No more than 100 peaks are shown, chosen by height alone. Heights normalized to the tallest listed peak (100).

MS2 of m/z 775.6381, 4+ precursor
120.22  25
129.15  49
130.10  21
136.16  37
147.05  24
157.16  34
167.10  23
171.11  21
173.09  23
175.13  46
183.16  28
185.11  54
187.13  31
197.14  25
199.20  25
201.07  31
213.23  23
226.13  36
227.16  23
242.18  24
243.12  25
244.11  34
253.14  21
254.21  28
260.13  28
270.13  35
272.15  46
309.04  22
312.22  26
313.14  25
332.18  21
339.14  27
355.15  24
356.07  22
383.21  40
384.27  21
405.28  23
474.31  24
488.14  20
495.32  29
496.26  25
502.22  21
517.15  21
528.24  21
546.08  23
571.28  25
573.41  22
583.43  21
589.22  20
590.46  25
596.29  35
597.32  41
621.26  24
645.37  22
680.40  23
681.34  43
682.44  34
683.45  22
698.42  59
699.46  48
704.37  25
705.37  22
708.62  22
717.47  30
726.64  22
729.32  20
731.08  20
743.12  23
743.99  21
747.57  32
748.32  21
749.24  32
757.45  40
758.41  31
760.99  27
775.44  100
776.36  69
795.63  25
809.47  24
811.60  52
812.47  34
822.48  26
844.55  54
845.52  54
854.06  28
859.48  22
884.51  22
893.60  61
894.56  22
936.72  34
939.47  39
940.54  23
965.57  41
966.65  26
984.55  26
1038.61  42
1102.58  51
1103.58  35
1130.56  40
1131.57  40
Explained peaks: 175.13 [y1], 242.18 [a2], 270.13 [b2], 312.22 [y2], 383.21 [y3], 495.32 [b4], 496.26 [y4], 597.32 [y5], 681.34 [b6], 698.42 [y6], 809.47 [b7], 811.60 [y7], 812.47 [y7 M+1], 893.60 [y16^2], 936.72 [y18-H3PO4^2 or y17^2], 939.47 [y8], 940.54 [y8 M+1], 1038.61 [y9], 1102.58 [y20^2], 1130.56 [b10]
What it could be:
* LRPQSVQSSFPSPPS[Phospho]PSSDVQLTTLAHR (0.45)
* LRPQSVQSSFPSPPSPS[Phospho]SDVQLTTLAHR (0.25)
* LRPQSVQSSFPSPPSPSS[Phospho]DVQLTTLAHR (0.20)
* LRPQSVQSSFPS[Phospho]PPSPSSDVQLTTLAHR (0.05)
Precursor neutral mass: 3098.523 Da

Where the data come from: Sample from Mus musculus. What were the spectra measured on? Orbitrap Fusion Lumos. Fragments were measured at unit resolution, so match them within 0.5 m/z.